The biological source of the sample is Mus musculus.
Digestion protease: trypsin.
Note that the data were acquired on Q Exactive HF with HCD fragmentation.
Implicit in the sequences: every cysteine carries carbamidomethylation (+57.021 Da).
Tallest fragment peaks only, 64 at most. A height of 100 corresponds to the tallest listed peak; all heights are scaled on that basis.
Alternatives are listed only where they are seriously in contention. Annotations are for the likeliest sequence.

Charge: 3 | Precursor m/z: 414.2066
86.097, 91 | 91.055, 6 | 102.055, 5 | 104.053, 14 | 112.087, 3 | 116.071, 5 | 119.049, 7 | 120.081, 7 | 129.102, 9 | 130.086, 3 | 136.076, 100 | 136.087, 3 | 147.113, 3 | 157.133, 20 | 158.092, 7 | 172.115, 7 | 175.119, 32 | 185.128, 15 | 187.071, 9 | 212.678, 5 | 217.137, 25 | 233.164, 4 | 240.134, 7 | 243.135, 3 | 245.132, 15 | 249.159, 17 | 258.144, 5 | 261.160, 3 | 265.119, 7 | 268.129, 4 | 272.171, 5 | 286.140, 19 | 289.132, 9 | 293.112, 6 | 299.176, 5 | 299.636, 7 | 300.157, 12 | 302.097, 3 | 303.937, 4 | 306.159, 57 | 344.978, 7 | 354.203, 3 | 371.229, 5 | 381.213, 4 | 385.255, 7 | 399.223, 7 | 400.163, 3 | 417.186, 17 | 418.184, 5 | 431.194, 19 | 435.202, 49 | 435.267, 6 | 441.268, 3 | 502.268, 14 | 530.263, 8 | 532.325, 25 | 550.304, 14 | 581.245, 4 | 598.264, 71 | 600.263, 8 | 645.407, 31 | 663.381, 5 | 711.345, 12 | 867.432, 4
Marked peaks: 175.119 = y1 +R | 306.159 = y2 +M | 435.202 = y3 +E | 598.264 = y4 +Y | 299.636 = y4++ | 711.345 = y5 +L | 867.432 = y7 +GV | 245.132 = b2 +MI | 431.194 = b4 +EG | 530.263 = b5 +V | 158.092 = y1-NH3 | 289.132 = y2-NH3 | 417.186 = y3-H2O | 581.245 = y4-NH3 | 217.137 = a2 | 502.268 = a5 | 187.071 = internal-EG | 243.135 = internal-IE | 265.119 = internal-YE-CO | 268.129 = internal-EGV-H2O | 286.140 = internal-EGV | 293.112 = internal-YE | 300.157 = internal-IEG | 399.223 = internal-IEGV | 86.097 = imm(L/I) | 102.055 = imm(E) | 104.053 = imm(M) | 112.087 = imm(R-NH3) | 136.076 = imm(Y)
Assignment: MIEGVLYEMR, high
Chemical formula: C54H89N13O16S2
Backbone bonds with an ion: 8 of 9
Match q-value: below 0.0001
Protein: Myosin-binding protein C, fast-type (Mybpc2, Q5XKE0)
Organism: Mus musculus
Precursor neutral mass: 1239.598 Da